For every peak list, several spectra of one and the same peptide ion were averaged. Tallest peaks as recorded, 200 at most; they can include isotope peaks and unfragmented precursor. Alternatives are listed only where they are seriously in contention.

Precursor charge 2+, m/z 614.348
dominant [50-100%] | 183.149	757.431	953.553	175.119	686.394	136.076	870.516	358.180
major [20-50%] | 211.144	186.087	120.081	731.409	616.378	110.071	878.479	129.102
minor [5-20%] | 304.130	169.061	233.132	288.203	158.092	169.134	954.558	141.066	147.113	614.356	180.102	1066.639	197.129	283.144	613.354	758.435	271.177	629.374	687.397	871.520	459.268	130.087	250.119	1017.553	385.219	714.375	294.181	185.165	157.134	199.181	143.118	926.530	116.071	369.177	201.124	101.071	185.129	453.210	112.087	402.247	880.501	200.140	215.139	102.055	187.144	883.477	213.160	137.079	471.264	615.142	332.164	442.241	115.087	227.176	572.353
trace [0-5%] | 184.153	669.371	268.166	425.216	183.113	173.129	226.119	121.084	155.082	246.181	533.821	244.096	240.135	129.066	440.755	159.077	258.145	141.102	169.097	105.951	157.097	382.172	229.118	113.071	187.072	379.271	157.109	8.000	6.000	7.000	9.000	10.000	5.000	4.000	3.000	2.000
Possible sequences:
#1 PIM[Oxidation]LAGGIGNIR [0.99]
Monoisotopic mass: 1226.6805 Da; Intensity explained: 56%; Bond coverage: 10 of 11; Protein match: Phosphoribosylformylglycinamidine synthase (purL, P15254); Protein's organism: Escherichia coli
Peak identities: internal-AG-CO 101.071; immonium R-NH3 112.087; internal-AG 129.066; y(1)-H2O 157.109; internal-LA-CO 157.134; y(1)-NH3 158.092; y(1) 175.119; a(2) 183.149; a(2) isotope 184.153; internal-LA 185.129; internal-AGG 186.087; b(2) 211.144; y(2)-NH3 271.177; y(2) 288.203; b(3)-CH4SO 294.181; internal-M[Oxidation]LA 332.164; b(3) 358.180; y(3)-NH3 385.219; y(3) 402.247; y(4)-NH3 442.241; y(4) 459.268; b(4) 471.264; y(5) 572.353; parent++ 614.356; y(6) 629.374; y(7)-NH3 669.371; y(7) 686.394; y(7) isotope 687.397; y(8) 757.431; y(8) isotope 758.435; y(9) 870.516; y(9) isotope 871.520; y(10)-CH4SO 953.553; y(10)-CH4SO isotope 954.558; y(10) 1017.553; y(11)-CH4SO 1066.639

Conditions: The sample is from Escherichia coli. These are HCD spectra.